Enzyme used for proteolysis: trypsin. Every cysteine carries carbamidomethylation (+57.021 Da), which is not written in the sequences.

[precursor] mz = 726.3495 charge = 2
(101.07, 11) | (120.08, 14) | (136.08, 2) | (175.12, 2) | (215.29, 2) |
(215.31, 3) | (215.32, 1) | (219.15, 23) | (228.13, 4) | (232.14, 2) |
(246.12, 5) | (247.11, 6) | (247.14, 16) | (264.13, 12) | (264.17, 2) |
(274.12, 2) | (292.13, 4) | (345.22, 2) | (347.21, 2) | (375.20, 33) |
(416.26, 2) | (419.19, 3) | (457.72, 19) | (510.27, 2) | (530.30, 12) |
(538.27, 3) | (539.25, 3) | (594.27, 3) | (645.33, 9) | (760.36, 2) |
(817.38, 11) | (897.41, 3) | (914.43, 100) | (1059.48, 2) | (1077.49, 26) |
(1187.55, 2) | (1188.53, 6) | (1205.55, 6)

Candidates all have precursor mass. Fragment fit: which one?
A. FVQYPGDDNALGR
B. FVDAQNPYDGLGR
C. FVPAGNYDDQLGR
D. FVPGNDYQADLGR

Option A, FVQYPGDDNALGR. b and y ions matched: 16 for A, 5 for B, 5 for C and 5 for D.

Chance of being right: 99%
Explained peaks:
* 101.07 = immonium Q
* 120.08 = immonium F
* 136.08 = immonium Y
* 175.12 = y1
* 219.15 = a2
* 228.13 = int. VQ
* 232.14 = y2
* 247.14 = b2
* 264.13 = int. QY-CO
* 292.13 = int. QY
* 345.22 = y3
* 347.21 = a3
* 375.20 = b3
* 416.26 = y4
* 457.72 = y9^2+
* 510.27 = a4
* 530.30 = y5
* 538.27 = b4
* 539.25 = y10^2+
* 594.27 = y11-H2O^2+
* 645.33 = y6
* 760.36 = y7
* 817.38 = y8
* 897.41 = y9-NH3
* 914.43 = y9
* 1059.48 = y10-H2O
* 1077.49 = y10
* 1187.55 = y11-H2O
* 1188.53 = y11-NH3
* 1205.55 = y11